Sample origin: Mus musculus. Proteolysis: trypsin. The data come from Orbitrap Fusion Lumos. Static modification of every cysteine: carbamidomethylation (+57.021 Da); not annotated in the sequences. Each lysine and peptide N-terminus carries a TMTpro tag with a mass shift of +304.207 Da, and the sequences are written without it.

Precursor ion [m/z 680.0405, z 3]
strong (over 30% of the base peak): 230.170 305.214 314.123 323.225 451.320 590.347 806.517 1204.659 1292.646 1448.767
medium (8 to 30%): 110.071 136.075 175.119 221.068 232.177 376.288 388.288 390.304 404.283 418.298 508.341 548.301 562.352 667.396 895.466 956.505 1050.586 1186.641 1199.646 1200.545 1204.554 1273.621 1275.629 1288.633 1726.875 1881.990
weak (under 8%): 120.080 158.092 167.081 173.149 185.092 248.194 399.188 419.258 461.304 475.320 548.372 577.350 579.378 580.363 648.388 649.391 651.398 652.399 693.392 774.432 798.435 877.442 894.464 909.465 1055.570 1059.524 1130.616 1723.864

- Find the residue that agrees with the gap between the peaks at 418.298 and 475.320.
  For a gap of 57.022, the match is glycine (G), with residue mass 57.021.

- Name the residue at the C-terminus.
  Arginine, written R.

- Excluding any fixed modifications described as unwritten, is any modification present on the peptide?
  Modifications to report: none.

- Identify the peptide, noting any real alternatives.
  IGDPSVDEDAQKR
Probability correct: 99%

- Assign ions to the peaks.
  158.092 [y1-NH3] | 175.119 [y1] | 305.214 [intact tag] | 390.304 [a1] | 399.188 [internal DPSV] | 418.298 [b1] | 475.320 [b2] | 562.352 [a3] | 590.347 [b3] | 774.432 [b5] | 806.517 [y4] | 1050.586 [y6] | 1448.767 [y10]
Likely co-fragmented peptide: VGTMSEK, 2+, precursor 680.39. Ions: 451.320 [y1] | 461.304 [b2] | 580.363 [y2] | 667.396 [y3] | 693.392 [b4] | 798.435 [y4] | 909.465 [b6] | 956.505 [y6]